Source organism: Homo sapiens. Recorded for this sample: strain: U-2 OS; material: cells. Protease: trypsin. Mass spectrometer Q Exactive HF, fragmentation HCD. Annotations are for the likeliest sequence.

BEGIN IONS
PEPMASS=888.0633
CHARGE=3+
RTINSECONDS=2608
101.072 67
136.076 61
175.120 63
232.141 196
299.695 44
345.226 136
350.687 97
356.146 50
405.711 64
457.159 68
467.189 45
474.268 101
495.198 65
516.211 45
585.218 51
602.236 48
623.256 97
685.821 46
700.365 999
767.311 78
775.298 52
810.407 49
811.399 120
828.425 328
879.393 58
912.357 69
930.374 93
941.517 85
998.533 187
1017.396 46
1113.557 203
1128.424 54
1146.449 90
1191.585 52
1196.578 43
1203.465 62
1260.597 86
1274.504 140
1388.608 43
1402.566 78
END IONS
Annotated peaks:
m/z 175.120: y1
m/z 232.141: y2
m/z 345.226: y3
m/z 474.268: y4
m/z 700.365: y6
m/z 350.687: y6^2
m/z 828.425: y7
m/z 941.517: y8
m/z 998.533: y9
m/z 1113.557: y10
m/z 1260.597: y11
m/z 495.198: b4
m/z 623.256: b5
m/z 767.311: b7
m/z 930.374: b8
m/z 1017.396: b9
m/z 1146.449: b10
m/z 1203.465: b11
m/z 602.236: b11^2
m/z 1274.504: b12
m/z 1402.566: b13
m/z 775.298: b14^2
m/z 810.407: y7-H2O
m/z 811.399: y7-NH3
m/z 405.711: y7-H2O^2
m/z 685.821: y12-H2O^2
m/z 912.357: b8-H2O
m/z 356.146: internal PEE
m/z 101.072: Imm-Q
m/z 136.076: Imm-Y
Interpretation: DNQHQGSYSEGAQM[+15.9949]N[+0.9840]GIQPEEIGR (98%)
Chemical formula: C107H164N34O44S
Monoisotopic mass: 2661.1361 Da
Matched intensity: 88%
From protein: General vesicular transport factor p115 (USO1, O60763)
Organism: Homo sapiens
Measured neutral mass: 2661.168 Da
Order taken from the database: D1-H4, G6-S7, P19-E20